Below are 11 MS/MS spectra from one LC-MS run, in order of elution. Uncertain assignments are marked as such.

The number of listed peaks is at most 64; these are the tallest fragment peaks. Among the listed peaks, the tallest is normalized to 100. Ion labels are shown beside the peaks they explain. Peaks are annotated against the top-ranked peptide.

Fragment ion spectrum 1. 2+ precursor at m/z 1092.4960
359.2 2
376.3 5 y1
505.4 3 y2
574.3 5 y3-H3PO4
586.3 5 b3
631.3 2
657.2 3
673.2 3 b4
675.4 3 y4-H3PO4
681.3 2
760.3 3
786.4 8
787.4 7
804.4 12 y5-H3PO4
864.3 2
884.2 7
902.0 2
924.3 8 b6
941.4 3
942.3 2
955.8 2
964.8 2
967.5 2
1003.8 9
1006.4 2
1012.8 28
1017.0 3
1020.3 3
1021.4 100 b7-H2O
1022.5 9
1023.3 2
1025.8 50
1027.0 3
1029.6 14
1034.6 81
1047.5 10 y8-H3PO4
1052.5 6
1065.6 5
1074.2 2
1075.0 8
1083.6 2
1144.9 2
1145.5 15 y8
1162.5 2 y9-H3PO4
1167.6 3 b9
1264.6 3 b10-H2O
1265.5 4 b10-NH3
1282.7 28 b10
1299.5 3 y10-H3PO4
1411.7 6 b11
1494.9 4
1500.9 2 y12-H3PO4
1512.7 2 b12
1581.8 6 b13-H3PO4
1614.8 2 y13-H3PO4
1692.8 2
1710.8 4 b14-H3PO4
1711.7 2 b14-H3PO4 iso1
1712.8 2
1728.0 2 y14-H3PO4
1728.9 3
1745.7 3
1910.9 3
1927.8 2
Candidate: (+229.16)-ELNSNHDGADETS(+79.97)EK(+229.16) (prob. 90%); (+229.16)-ELNSNHDGADET(+79.97)SEK(+229.16) (prob. 5%)
The peaks do not settle the modification site.
Modifications: a TMT 6/10/11-plex tag on the N-terminus, phosphorylation on S13 and a TMT 6/10/11-plex tag on K15
Source protein: Isoform 2 of Protein SET (SET, Q01105-2)
Residues the ladder does not order: E1-N3, N5-H6, G8-A9

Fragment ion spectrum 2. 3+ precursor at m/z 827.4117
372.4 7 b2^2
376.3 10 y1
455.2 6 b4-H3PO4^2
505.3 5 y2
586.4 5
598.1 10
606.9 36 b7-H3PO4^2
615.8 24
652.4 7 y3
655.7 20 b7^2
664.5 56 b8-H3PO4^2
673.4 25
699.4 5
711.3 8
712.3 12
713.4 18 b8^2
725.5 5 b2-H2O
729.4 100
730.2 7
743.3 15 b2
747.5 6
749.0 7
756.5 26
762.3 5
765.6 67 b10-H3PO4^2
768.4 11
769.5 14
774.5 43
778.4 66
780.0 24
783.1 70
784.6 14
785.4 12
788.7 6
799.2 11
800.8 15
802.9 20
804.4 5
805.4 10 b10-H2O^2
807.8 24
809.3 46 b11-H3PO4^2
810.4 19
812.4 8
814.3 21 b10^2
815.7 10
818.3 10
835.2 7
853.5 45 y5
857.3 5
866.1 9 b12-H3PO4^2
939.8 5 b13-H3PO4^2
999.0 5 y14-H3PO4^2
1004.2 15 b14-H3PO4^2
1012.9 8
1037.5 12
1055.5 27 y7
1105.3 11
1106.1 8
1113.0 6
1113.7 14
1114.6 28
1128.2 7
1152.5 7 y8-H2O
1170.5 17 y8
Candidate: (+229.16)-RK(+229.16)PS(+79.97)TSDDSDSNFEK(+229.16) (prob. 65%); (+229.16)-RK(+229.16)PSTS(+79.97)DDSDSNFEK(+229.16) (prob. 25%); (+229.16)-RK(+229.16)PST(+79.97)SDDSDSNFEK(+229.16) (prob. 10%)
The peaks do not settle the modification site.
Source protein: DNA topoisomerase 2-alpha (TOP2A, P11388)

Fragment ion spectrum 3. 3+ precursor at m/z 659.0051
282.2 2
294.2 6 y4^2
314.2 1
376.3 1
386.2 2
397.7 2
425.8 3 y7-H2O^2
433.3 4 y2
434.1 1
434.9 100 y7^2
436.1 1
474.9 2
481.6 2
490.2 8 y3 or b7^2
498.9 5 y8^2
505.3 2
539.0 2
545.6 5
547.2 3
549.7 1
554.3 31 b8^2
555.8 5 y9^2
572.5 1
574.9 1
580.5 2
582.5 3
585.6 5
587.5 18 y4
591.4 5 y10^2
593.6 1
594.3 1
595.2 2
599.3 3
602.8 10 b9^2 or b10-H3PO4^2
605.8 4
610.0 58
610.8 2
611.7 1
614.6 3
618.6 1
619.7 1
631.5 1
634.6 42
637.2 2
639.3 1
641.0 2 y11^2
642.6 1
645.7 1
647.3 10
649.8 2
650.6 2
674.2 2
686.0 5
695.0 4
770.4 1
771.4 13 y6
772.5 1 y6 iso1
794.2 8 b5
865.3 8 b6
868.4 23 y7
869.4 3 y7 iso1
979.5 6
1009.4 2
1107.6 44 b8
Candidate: (+229.16)-SS(+79.97)PNVANQPPSPGGK(+229.16) (prob. 90%); (+229.16)-S(+79.97)SPNVANQPPSPGGK(+229.16) (prob. 10%)
The peaks do not settle the modification site.
Modifications: a TMT 6/10/11-plex tag on the N-terminus, phosphorylation on S2 and a TMT 6/10/11-plex tag on K15
Source protein: Afadin (AFDN, P55196)
Residues the ladder does not order: S1-N4, P10-S11, P12-G13, G14-K15

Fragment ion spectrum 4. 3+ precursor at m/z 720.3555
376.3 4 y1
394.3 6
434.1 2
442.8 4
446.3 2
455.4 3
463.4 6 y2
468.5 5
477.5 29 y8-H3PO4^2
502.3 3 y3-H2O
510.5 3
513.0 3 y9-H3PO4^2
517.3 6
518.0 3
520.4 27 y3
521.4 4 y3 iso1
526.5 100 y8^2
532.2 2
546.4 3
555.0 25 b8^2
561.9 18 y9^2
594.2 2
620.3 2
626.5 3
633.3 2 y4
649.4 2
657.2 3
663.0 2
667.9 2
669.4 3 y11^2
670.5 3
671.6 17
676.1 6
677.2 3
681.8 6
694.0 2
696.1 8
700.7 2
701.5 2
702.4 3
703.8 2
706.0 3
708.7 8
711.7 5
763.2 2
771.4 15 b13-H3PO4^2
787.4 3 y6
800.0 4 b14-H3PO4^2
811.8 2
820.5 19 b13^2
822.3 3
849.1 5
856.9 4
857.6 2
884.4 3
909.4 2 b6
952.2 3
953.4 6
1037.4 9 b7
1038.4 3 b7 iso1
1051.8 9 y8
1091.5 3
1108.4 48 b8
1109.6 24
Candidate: (+229.16)-NSYNNSQAPS(+79.97)PGLGSK(+229.16) (prob. 99%)
Modifications: a TMT 6/10/11-plex tag on the N-terminus, phosphorylation on S10 and a TMT 6/10/11-plex tag on K16
Source protein: AF4/FMR2 family member 4 (AFF4, Q9UHB7)
Residues the ladder does not order: N1-N5, P9-S10, P11-G12

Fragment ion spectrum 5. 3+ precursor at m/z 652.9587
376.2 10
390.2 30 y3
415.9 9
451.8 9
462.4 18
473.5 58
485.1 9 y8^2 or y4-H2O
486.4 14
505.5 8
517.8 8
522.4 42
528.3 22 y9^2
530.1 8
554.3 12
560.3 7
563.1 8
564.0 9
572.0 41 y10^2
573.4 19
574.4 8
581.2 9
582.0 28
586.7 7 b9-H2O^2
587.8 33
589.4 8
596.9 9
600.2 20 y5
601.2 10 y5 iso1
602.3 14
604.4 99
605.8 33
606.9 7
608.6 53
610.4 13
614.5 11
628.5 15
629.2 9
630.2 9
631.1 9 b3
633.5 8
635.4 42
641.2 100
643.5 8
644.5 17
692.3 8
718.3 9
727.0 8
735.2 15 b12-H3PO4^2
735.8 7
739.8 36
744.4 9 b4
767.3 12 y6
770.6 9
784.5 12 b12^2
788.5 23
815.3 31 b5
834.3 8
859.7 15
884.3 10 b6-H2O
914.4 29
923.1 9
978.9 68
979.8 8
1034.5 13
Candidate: (+229.16)-SFS(+79.97)LASSSNS(+79.97)PISQR (prob. 45%); (+229.16)-S(+79.97)FSLASSSNS(+79.97)PISQR (prob. 15%); (+229.16)-SFS(+79.97)LASSS(+79.97)NSPISQR (prob. 15%); (+229.16)-SFS(+79.97)LASS(+79.97)SNSPISQR (prob. 10%)
The peaks do not settle the modification site.

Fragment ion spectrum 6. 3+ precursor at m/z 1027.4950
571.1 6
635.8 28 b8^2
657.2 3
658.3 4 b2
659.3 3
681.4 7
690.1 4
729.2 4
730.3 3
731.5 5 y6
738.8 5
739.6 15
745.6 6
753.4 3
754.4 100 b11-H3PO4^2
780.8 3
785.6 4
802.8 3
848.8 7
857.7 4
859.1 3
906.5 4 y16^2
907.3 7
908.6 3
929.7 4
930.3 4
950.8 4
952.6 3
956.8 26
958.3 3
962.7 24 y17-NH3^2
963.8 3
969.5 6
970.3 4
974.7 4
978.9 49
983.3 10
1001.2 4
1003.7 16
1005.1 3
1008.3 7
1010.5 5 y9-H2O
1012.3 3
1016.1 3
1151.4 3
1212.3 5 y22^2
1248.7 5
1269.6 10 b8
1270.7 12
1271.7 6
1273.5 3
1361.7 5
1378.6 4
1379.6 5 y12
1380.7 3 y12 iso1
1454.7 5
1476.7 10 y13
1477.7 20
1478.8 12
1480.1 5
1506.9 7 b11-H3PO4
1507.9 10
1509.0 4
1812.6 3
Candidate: (+229.16)-K(+229.16)APAGQEEPGT(+79.97)PPSS(+79.97)PLSAEQLDR (prob. 45%); (+229.16)-K(+229.16)APAGQEEPGT(+79.97)PPSSPLS(+79.97)AEQLDR (prob. 30%); (+229.16)-K(+229.16)APAGQEEPGT(+79.97)PPS(+79.97)SPLSAEQLDR (prob. 15%)
The peaks do not settle the modification site.
Source protein: Uracil-DNA glycosylase (UNG, P13051)

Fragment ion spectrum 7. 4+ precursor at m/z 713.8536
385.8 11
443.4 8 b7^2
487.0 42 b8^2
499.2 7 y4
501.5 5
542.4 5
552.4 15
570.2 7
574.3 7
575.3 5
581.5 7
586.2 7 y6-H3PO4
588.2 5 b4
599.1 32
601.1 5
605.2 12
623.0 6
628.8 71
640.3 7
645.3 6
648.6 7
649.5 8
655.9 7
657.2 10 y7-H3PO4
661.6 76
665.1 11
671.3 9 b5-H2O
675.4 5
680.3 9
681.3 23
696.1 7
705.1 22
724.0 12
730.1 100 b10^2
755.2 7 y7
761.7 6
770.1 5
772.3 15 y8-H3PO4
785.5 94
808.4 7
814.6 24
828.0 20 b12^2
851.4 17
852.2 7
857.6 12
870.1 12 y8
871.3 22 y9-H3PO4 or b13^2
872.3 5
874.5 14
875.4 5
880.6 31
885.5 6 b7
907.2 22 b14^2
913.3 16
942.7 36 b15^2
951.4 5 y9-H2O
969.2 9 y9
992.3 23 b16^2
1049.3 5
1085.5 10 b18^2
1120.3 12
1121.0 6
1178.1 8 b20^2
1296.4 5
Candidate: (+229.16)-VGDSTPVSEK(+229.16)PVSAAVDANASES(+79.97)P (prob. 80%); (+229.16)-VGDSTPVSEK(+229.16)PVSAAVDANAS(+79.97)ESP (prob. 15%)
The peaks do not settle the modification site.
Source protein: Golgi reassembly-stacking protein 2 (GORASP2, Q9H8Y8)

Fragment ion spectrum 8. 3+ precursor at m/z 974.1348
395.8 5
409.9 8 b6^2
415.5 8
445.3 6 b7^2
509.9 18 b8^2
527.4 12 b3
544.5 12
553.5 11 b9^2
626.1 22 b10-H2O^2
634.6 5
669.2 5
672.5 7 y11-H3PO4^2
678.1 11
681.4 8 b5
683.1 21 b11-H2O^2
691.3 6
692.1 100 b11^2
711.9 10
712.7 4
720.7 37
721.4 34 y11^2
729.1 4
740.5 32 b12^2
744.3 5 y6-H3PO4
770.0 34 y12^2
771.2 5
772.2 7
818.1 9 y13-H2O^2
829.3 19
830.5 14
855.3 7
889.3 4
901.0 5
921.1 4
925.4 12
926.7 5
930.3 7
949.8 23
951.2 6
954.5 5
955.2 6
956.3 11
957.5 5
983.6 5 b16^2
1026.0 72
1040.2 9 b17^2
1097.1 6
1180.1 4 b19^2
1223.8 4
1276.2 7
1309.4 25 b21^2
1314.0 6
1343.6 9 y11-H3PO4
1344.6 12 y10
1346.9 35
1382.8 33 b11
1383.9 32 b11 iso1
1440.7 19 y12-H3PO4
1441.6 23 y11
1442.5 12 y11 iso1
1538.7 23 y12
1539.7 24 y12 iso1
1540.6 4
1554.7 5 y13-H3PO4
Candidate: (+229.16)-LALPGHAESYNPPPEYLLS(+79.97)EEER (prob. 99%)
Modifications: a TMT 6/10/11-plex tag on the N-terminus and phosphorylation on S19
Source protein: Ribosome biogenesis protein BOP1 (BOP1, Q14137)
Residues the ladder does not order: L1-L3, P4-G5, Y10-N11, P14-Y16, L18-S19, E22-R23

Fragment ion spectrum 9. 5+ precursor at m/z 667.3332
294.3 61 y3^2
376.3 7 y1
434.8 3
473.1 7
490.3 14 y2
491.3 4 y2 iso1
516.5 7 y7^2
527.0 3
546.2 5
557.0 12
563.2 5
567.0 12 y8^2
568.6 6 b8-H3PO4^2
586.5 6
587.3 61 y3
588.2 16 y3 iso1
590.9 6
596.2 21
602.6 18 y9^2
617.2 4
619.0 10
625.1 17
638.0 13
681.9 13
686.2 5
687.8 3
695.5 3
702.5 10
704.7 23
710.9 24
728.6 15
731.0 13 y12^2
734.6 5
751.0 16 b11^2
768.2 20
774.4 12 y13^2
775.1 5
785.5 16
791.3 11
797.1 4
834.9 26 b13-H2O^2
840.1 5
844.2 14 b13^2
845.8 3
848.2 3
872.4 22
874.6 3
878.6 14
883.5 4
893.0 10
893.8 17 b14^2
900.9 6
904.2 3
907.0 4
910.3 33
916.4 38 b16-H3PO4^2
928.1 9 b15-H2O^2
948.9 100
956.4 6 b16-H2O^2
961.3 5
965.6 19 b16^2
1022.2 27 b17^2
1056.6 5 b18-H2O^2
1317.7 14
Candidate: (+229.16)-EVSSRPS(+79.97)T(+79.97)PGLSVVSGISATSEDIPNK(+229.16) (prob. 20%); (+229.16)-EVS(+79.97)SRPST(+79.97)PGLSVVSGISATSEDIPNK(+229.16) (prob. 20%); (+229.16)-EVSS(+79.97)RPST(+79.97)PGLSVVSGISATSEDIPNK(+229.16) (prob. 15%); (+229.16)-EVS(+79.97)S(+79.97)RPSTPGLSVVSGISATSEDIPNK(+229.16) (prob. 10%)
The peaks do not settle the modification site.

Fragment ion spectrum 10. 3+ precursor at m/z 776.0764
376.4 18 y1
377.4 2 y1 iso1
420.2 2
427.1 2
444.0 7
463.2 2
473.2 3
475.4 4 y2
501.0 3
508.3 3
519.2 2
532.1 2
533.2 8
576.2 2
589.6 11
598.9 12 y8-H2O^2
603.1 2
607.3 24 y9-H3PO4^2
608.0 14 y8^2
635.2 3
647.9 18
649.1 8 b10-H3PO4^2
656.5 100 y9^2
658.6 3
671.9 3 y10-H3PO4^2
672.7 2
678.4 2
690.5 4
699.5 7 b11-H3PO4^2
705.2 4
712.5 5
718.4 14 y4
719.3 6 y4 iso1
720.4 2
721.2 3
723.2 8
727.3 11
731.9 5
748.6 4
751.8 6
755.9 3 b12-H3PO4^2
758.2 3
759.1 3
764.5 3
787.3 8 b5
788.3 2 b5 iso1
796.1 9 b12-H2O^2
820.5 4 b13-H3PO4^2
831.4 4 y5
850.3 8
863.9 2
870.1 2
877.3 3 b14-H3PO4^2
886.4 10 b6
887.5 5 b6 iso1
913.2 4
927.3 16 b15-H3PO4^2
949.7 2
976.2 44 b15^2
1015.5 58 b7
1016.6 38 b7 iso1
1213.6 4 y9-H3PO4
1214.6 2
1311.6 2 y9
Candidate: (+229.16)-TITLEVEPS(+79.97)DTIENVK(+229.16) (prob. 75%); (+229.16)-TITLEVEPSDT(+79.97)IENVK(+229.16) (prob. 20%)
The peaks do not settle the modification site.

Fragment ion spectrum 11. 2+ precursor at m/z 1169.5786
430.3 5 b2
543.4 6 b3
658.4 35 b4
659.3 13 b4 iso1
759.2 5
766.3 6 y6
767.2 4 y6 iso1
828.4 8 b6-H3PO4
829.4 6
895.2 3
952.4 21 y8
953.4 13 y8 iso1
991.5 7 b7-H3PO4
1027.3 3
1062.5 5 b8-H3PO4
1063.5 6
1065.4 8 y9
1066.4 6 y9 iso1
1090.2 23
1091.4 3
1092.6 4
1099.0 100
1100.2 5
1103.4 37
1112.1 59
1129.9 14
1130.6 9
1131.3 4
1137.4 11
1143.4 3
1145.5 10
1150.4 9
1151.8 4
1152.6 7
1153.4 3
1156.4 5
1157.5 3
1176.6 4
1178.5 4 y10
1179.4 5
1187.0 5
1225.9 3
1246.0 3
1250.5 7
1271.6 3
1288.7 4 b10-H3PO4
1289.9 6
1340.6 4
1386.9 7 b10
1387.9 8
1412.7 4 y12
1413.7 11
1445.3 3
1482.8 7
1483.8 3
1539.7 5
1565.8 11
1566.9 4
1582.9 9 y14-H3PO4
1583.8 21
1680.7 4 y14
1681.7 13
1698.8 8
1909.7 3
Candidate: (+229.16)-TVLDTS(+79.97)YALIGETVNNYR (prob. 90%); (+229.16)-TVLDT(+79.97)SYALIGETVNNYR (prob. 10%)
The peaks do not settle the modification site.
Modifications: a TMT 6/10/11-plex tag on the N-terminus and phosphorylation on S6
Source protein: Centromere protein C (CENPC, Q03188)
Residues the ladder does not order: T1-V2, T5-S6, Y7-A8, G11-E12, T13-R18

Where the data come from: The sample was prepared from Homo sapiens. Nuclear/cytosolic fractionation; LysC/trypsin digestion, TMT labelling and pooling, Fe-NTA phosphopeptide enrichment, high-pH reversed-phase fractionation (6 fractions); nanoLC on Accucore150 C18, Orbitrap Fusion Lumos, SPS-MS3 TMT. Peptides were produced with trypsin as the protease. Instrument used: Orbitrap Fusion Lumos. Fragmentation used: CID. Fragments were measured at unit resolution, so match them within 0.5 m/z.